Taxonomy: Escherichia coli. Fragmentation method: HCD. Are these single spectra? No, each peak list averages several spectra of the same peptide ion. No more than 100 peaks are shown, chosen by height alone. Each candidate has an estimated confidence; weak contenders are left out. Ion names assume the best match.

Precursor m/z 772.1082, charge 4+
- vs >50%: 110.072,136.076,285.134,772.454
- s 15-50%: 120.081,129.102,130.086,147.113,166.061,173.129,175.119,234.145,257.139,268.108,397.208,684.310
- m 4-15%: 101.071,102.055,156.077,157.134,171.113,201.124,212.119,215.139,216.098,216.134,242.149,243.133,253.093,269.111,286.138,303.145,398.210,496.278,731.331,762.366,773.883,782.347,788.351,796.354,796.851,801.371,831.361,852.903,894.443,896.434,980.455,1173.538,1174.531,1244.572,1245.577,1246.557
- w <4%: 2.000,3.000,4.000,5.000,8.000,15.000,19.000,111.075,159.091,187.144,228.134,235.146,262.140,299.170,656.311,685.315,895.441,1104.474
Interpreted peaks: imm. H 110.072; b2 285.134; imm. Y 136.076; y1-H2O 129.102; y1 147.113; y2 234.145; imm. F 120.081; y3 397.208; a2 257.139; y1-NH3 130.086; b6 684.310; y4 496.278; b2 13C 286.138; b14(2+) 796.354; y10 1173.538; y8 896.434; internal QI 242.149; y11 1244.572; b8 894.443; imm. Q 101.071; b14(2+) 13C 796.851; b26(3+) 980.455; y11 13C 1245.577; y21(3+) 801.371; y19(3+) 731.331; b15(2+) 852.903; y2-H2O 216.134; y10 13C 1174.531; internal HN[+0.9840] 253.093; imm. E 102.055; y3 13C 398.210; internal NL 228.134; a6 656.311; b6 13C 685.315; b8 13C 895.441; y2 13C 235.146; imm. H 13C 111.075
Putative peptide: FHN[+0.9840]GNLPLHEN[+0.9840]GMQIHAYNGDEVVYSK - moderate; alternatively FHNGN[+0.9840]LPLHEN[+0.9840]GMQIHAYNGDEVVYSK - very low
The doubt is over which residue is modified.
Protein match: L-serine dehydratase 1 (sdaA, P16095) | Position in protein: 115-141 | Protein's organism: Escherichia coli